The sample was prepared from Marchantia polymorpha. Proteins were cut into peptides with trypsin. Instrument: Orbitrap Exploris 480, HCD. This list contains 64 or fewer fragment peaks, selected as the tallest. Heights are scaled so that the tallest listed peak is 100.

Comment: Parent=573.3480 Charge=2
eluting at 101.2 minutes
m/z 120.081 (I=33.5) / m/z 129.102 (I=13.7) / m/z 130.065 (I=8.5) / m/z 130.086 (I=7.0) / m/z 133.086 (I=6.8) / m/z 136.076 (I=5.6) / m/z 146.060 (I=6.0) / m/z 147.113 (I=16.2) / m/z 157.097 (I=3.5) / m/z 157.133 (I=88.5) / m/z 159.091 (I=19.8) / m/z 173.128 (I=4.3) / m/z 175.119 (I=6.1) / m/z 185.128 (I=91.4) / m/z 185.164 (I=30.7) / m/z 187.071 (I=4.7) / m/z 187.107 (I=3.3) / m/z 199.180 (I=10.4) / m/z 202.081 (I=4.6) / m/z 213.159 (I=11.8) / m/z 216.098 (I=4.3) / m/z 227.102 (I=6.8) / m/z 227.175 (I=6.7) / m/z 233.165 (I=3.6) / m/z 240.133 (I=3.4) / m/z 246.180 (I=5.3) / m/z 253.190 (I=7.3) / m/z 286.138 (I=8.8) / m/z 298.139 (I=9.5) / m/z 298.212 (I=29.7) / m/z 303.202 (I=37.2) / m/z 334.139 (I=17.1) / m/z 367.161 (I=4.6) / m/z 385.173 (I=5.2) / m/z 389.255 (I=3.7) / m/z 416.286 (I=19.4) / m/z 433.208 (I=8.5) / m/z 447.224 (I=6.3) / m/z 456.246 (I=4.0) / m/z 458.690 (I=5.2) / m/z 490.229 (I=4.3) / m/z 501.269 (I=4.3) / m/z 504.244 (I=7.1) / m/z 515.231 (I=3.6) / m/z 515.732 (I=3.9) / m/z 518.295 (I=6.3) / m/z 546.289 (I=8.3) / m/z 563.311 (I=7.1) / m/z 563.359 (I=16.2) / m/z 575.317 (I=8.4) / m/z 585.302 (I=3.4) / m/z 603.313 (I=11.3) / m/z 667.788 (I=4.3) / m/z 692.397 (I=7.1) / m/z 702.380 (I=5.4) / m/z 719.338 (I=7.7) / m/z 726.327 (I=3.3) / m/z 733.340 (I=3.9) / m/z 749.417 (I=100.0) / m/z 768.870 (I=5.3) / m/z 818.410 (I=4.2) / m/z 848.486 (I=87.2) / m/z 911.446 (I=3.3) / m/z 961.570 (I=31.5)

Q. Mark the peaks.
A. 147.113 = y1, 246.180 = y2, 303.202 = y3, 416.286 = y4, 563.359 = y5, 692.397 = y6, 749.417 = y7, 848.486 = y8, 961.570 = y9, 185.128 = b2, 298.212 = b3, 129.102 = y1-H2O, 130.086 = y1-NH3, 157.133 = a2, 157.097 = VG internal, 185.164 = IV-CO internal, 187.071 = GE internal, 199.180 = LI-CO internal, 213.159 = IV internal, 227.175 = LI internal, 286.138 = VGE internal, 334.139 = GEF internal, 433.208 = VGEF internal, 447.224 = GEFI internal, 120.081 = Imm-F

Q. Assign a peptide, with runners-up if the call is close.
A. {"ALIVGEFIGVK": "confident, 99%"}

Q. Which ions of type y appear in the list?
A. y1, y2, y3, y4, y5, y6, y7, y8 and y9.

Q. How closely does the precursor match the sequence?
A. -3.6 ppm, based on a calculated m/z of 573.3501.

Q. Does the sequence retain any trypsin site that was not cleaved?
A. Zero.